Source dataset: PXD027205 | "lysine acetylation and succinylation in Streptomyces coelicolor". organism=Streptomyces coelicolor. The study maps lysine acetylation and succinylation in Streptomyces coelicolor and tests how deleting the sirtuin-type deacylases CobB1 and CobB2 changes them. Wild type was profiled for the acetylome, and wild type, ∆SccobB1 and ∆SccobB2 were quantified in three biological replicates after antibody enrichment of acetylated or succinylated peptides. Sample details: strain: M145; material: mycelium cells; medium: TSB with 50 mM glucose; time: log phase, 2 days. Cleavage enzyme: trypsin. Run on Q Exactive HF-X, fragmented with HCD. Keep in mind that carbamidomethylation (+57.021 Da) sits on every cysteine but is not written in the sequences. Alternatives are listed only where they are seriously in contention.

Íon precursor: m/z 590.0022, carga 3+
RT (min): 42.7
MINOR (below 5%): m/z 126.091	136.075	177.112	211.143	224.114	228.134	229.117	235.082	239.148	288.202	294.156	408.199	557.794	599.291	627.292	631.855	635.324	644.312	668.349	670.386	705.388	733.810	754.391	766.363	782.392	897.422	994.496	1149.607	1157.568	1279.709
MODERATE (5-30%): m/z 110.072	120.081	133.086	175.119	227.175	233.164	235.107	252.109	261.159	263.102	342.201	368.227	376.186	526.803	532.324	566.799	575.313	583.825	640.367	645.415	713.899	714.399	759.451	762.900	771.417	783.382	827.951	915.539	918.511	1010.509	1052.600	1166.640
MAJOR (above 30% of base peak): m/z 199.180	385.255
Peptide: LIDFINHK[+27.9949]NLFPLR - fairly confident
Formula: C84H130N22O20; Precursor mass error: +0.9 ppm; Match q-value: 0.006; From protein: L-lysine N6-monooxygenase MbtG (SCO0498, Q9RK08); Protein positions: 98-111; Protein's organism: Streptomyces coelicolor; Order not fixed by the main ion series: N9-L10
Peak annotations: H immonium = 110.07, F immonium = 120.08, y1+ = 175.12, a2+ = 199.18, internal PL = 211.14, internal NH-CO = 224.11, b2+ = 227.18, internal IN = 228.13, internal ID = 229.12, internal FI-CO = 233.16, internal DF-CO = 235.11, internal NH = 252.11, internal FI = 261.16, internal DF = 263.10, y2+ = 288.20, internal HK[+27.9949] = 294.16, b3+ = 342.20, y3-NH3+ = 368.23, internal IDF = 376.19, y3+ = 385.26, internal NHK[+27.9949] = 408.20, y8++ = 526.80, y4+ = 532.32, y9-NH3++ = 575.31, y9++ = 583.83, y10-NH3++ = 631.86, y10++ = 640.37, y11-NH3++ = 705.39, y11++ = 713.90, y11++ iso1 = 714.40, y6+ = 759.45, y12-NH3++ = 762.90, y12++ = 771.42, y13++ = 827.95, y7+ = 915.54, y8+ = 1052.60, y9-NH3+ = 1149.61, y9+ = 1166.64